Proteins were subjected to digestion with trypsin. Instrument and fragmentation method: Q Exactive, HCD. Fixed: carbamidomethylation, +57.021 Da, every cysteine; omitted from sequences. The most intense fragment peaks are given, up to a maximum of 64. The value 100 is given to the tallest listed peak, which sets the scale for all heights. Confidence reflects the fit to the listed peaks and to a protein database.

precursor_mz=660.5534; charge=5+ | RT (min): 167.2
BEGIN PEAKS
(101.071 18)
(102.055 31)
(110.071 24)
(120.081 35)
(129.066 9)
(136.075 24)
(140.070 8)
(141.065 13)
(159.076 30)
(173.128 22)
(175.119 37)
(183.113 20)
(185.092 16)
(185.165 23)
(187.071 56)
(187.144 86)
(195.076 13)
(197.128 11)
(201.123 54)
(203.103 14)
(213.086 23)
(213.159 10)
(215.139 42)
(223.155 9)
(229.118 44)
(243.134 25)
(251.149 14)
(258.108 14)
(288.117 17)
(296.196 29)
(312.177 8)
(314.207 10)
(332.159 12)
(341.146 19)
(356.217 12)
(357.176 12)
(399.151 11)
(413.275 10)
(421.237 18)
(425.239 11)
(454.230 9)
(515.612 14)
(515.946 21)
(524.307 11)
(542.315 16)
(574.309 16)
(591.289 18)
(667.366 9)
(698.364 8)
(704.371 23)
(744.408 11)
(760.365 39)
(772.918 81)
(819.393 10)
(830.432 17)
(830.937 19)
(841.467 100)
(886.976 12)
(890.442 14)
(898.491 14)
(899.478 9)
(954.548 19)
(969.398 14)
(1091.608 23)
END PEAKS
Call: VTIVEVEQLVETGELDPDQIHLPGIYVHR, high, 99%
Mods: none; Elemental formula: C148H236N38O47; Calculated monoisotopic mass: 3297.7245 Da; Precursor mass error: +1.9 ppm; Matched intensity: 84%; Cleavages seen: 15 of 28; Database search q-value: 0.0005; Observed mass: 3297.731 Da; Residues whose order the peaks leave open: V1-T2, V6-Q8, L9-E14, P17-I20, G24-I25, Y26-V27
Annotated peaks:
101.071 imm. Q
102.055 imm. E
110.071 imm. H
136.075 imm. Y
141.065 int(TG-18)
159.076 int(TG)
173.128 a2
175.119 y1
183.113 b2-18
185.092 int(DP-28)
185.165 int(IV-28)
187.071 int(GE)
187.144 int(TI-28)
197.128 int(TI-18)
201.123 b2
213.086 int(DP)
213.159 int(IV)
215.139 int(TI)
223.155 int(IH-28)
229.118 int(VE)
243.134 int(EL)
251.149 int(IH)
258.108 int(EQ)
288.117 int(ETG)
296.196 b3-18
312.177 y2
314.207 b3
341.146 int(PDQ)
357.176 int(VEQ)
413.275 b4
421.237 y7^2
454.230 int(PDQI)
515.612 y13^3
515.946 y13^3 isotope
524.307 b5-18
542.315 b5
574.309 y4
591.289 int(PDQIH)
704.371 int(PDQIHL)
744.408 y6
772.918 y13^2
830.432 y14^2
830.937 y14^2 isotope
841.467 y7
886.976 y15^2
898.491 b8
954.548 y8
1091.608 y9